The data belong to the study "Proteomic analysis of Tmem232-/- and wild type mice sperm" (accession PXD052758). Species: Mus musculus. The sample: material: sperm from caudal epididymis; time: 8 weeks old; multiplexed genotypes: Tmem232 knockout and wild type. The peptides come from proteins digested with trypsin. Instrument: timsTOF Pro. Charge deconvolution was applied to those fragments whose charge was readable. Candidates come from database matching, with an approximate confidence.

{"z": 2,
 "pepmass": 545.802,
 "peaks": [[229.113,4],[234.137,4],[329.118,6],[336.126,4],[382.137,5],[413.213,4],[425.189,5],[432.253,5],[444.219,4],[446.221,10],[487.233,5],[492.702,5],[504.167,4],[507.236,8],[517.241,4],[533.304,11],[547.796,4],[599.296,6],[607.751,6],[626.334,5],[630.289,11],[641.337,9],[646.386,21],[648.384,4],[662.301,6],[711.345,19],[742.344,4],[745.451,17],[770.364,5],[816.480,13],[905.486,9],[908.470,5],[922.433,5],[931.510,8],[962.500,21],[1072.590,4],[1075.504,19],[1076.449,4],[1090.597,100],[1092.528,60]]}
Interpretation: KGC[Carbamidomethyl]VITISGR
Match probability: 99%
Other contenders: none close
Modified residues: carbamidomethylation on C3 | Chemical formula: C45H83N15O14S | Calculated mass: 1089.5965 Da | Matched intensity: 42% | Cleavages seen: 6 of 9 | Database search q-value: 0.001 | Protein match: Cytosolic acyl coenzyme A thioester hydrolase (Acot7, Q91V12) | Position in protein: 287-296 | Neutral mass: 1089.589 Da
What each peak is: parent+ at 1090.597 | y9+ at 962.500 | y6+ at 646.386 | y7+ at 745.451 | y5+ at 533.304 | b6-H2O+ at 641.337 | y8+ at 905.486 | y4+ at 432.253